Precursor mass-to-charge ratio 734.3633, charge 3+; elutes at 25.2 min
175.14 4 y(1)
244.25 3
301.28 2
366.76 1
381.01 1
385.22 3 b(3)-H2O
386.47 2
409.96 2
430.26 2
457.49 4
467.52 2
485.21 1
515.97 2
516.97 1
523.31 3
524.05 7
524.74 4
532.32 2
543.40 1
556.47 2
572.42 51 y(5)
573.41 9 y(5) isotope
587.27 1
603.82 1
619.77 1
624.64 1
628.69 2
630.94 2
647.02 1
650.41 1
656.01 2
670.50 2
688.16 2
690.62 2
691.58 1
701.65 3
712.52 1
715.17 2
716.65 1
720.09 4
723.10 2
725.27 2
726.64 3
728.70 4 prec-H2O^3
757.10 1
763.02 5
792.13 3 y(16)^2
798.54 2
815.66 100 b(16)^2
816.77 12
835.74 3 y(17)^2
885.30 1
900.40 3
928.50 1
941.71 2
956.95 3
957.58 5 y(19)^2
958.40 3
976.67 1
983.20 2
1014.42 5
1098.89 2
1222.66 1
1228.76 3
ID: MRDESAAAVSARPTADPQTAR
ID confidence: 0.99
Not ruled out: none
Modifications: none
Formula: C88H149N31O33S
Theoretical neutral mass: 2200.0655 Da
Matched intensity: 59%
Bond coverage: 5 of 20
Taxon: Methylorubrum extorquens

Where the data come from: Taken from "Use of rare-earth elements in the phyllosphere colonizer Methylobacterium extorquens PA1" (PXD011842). Source species: Methylorubrum extorquens PA1. Conditions of this sample: strain: PA1; material: bacterial cells. The protease here was trypsin. MS/MS on Orbitrap Fusion, fragmentation by HCD. Fragments were measured at unit resolution, so match them within 0.5 m/z.